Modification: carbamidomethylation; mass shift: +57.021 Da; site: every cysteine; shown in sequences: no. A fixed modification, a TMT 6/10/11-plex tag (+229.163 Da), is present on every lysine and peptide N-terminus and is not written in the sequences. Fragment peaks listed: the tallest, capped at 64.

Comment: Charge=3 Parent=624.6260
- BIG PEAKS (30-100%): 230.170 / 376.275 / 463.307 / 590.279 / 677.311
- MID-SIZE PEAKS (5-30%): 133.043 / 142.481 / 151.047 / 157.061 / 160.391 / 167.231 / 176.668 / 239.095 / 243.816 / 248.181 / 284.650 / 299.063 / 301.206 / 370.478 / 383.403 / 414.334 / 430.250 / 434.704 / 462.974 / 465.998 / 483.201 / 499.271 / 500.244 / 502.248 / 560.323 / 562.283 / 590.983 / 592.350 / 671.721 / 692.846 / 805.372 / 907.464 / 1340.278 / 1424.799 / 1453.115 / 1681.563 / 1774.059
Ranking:
1. AECSQCSNNESK	near certain
Mods: only the fixed ones
Elemental formula: C67[13C]8H124N20[15N]2O29S2
Precursor mass error: +0.4 ppm
Matched intensity: 54%
Bonds covered: 9 of 11
Source protein: MORC family CW-type zinc finger protein 3 (MORC3, Q14149)
Position in protein: 795-806
Species: Homo sapiens
Observed mass: 1870.856 Da
Residues whose order the peaks leave open: S7-N9
Interpreted peaks: C(cam) immonium (133.043) | intact tag (230.170) | b1 (301.206) | y1 (376.275) | b2 (430.250) | y2 (463.307) | a3 (562.283) | b3 (590.279) | y3 (592.350) | b4 (677.311) | b5 (805.372) | y6 (907.464)

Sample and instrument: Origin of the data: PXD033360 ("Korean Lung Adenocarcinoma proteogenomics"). The sample was taken from Homo sapiens. Conditions of this sample: material: lung tissue; clinical group: never-smoker lung adenocarcinoma without EGFR or ALK alteration; extract: tryptic peptides, high-pH reversed-phase fraction, global proteome; fraction: 16. Proteins were digested with trypsin. MS/MS on Q Exactive, fragmentation by HCD.